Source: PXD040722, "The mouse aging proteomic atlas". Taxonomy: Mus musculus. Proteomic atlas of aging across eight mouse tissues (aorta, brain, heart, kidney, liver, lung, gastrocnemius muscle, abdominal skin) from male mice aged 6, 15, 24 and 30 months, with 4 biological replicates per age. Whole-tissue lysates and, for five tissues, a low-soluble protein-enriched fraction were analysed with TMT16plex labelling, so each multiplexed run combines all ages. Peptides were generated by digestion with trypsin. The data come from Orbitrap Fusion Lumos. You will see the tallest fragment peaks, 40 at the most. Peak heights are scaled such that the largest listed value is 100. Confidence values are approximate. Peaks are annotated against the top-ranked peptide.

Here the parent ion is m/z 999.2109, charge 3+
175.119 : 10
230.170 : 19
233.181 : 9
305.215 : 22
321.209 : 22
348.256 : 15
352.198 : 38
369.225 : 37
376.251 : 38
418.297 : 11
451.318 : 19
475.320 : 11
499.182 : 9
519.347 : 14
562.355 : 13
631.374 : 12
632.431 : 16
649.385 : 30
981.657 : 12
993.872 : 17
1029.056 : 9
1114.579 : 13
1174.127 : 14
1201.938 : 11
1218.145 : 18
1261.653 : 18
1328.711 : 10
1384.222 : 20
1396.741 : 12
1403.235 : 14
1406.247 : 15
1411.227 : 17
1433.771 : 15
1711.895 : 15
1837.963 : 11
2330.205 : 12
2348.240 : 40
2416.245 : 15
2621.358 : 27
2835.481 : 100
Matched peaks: 175.119 is y1 +R, 369.225 is y3 +PP, 1114.579 is y11, 1328.711 is y13 +TI, 1711.895 is y18, 1174.127 is y24 2+, 376.251 is b1 +[TMTpro]-A, 475.320 is b2 +V, 562.355 is b3 +S, 649.385 is b4 +S, 352.198 is y3-NH3, 2330.205 is y24-NH3, 2416.245 is y25-H2O, 631.374 is b4-H2O, 348.256 is a1, 305.215 is intact tag
Leading candidate: [TMTpro]-AVSSPPTSPRPGSAATISSSASNIVPPR - fairly confident
Modified residues: a TMTpro tag on the N-terminus; Monoisotopic mass: 2994.6059 Da; Explained intensity: 39%; Protein match: Signal recognition particle subunit SRP72 (Srp72, F8VQC1); Measured neutral mass: 2994.611 Da